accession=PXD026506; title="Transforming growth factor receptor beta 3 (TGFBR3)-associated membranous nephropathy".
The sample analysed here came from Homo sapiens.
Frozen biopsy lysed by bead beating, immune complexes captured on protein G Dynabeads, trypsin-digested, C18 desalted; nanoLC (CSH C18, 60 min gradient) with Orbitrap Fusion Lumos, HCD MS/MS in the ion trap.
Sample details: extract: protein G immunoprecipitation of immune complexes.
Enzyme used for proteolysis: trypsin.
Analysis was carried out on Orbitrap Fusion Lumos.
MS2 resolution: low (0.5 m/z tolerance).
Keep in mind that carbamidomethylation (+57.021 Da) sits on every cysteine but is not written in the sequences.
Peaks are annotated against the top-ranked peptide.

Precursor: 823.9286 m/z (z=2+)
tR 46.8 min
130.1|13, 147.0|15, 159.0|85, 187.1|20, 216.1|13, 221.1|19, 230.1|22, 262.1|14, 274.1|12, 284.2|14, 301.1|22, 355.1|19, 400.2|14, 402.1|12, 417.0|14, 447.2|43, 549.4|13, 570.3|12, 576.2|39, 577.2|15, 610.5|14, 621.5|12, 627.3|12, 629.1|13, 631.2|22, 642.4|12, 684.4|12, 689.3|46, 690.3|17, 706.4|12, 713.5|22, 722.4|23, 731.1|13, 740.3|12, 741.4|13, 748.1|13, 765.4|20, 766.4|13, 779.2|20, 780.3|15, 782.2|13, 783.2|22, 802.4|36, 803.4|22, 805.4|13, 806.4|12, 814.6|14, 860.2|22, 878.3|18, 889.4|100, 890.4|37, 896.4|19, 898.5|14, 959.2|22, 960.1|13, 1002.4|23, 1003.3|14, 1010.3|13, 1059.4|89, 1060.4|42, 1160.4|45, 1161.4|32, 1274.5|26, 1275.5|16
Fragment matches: y(8) at 889.4, y(10) at 1059.4, y(6) at 689.3, y(11) at 1160.4, y(4) at 447.2, y(10)+i at 1060.4, y(5) at 576.2, y(8)+i at 890.4, y(7) at 802.4, y(11)+i at 1161.4, y(12) at 1274.5, y(9) at 1002.4, y(7)+i at 803.4, b(2) at 187.1, b(3)-18 at 355.1, y(6)+i at 690.3, y(12)+i at 1275.5, y(5)+i at 577.2, y(2) at 262.1, y(9)+i at 1003.3, y(13)^2 at 731.1, b(6)-18 at 627.3, b(7)-18 at 740.3
Best match: VSWNTGLSLLEGQSR (0.99)
Modified residues: none
Elemental formula: C71H115N21O24
Monoisotopic mass: 1645.8424 Da
Bond coverage: 11 of 14
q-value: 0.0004
Protein match: FRAS1-related extracellular matrix protein 1 (FREM1, Q5H8C1)
Residues: 416-430
Measured neutral mass: 1645.843 Da